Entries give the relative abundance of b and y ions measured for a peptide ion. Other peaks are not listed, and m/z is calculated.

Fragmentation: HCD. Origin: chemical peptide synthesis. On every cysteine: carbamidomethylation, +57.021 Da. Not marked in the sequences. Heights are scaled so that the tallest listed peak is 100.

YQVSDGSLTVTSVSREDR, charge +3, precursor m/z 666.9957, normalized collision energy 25
• (854.429 100) <y16^2>
• (804.895 61) <y15^2>
• (292.129 27) <b2>
• (703.865 14) <y13^2>
• (761.390 10) <y6>
• (855.421 5) <b16^2>
• (391.198 4) <b3>
• (918.458 4) <y17^2>
• (175.119 1) <y1>
• (675.355 1) <y12^2>

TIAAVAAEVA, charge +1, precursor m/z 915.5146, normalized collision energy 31
• (357.213 100) <b4>
• (286.176 50) <b3>
• (456.282 44) <b5>
• (527.319 33) <b6>
• (598.356 28) <b7>
• (215.139 23) <b2>
• (727.398 19) <b8>
• (189.123 4) <y2>
• (826.467 2) <b9>
• (318.166 1) <y3>

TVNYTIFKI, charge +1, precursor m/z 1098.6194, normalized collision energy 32
• (315.166 100) <b3>
• (579.277 49) <b5>
• (478.230 47) <b4>
• (260.197 45) <y2>
• (407.265 44) <y3>
• (621.397 36) <y5>
• (520.349 27) <y4>
• (692.361 27) <b6>
• (201.123 21) <b2>
• (784.460 16) <y6>
• (898.503 16) <y7>
• (839.430 13) <b7>